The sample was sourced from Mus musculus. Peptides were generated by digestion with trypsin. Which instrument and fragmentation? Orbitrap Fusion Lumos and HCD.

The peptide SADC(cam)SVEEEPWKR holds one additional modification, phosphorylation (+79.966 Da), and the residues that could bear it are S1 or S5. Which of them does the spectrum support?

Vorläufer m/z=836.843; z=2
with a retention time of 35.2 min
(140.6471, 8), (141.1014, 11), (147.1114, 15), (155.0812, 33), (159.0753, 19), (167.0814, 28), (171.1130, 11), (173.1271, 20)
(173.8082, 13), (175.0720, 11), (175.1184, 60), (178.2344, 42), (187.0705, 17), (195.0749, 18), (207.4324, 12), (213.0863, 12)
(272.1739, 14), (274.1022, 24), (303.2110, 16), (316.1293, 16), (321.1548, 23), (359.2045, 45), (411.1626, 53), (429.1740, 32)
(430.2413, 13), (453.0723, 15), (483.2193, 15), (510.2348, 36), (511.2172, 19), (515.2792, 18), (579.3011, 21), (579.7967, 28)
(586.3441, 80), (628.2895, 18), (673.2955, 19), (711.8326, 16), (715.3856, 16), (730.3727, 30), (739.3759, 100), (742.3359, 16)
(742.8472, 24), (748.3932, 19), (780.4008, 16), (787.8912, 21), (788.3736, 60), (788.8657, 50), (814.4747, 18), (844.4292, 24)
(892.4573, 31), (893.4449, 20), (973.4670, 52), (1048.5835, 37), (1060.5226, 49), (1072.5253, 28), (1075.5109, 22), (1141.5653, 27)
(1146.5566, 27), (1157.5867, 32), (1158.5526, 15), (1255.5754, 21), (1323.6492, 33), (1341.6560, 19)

Position of the modification: S5. Written out: SADC(cam)S(ph)VEEEPWKR. S5 fits b2 at 159.0753 and b3 at 274.1022; the alternative, S1, fails to.

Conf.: fairly confident, 90%
Interpreted peaks: {"175.1184": "y1", "303.2110": "y2", "586.3441": "y4", "715.3856": "y5", "844.4292": "y6", "973.4670": "y7", "1072.5253": "y8", "159.0753": "b2", "274.1022": "b3", "1141.5653": "y9-H3PO4"}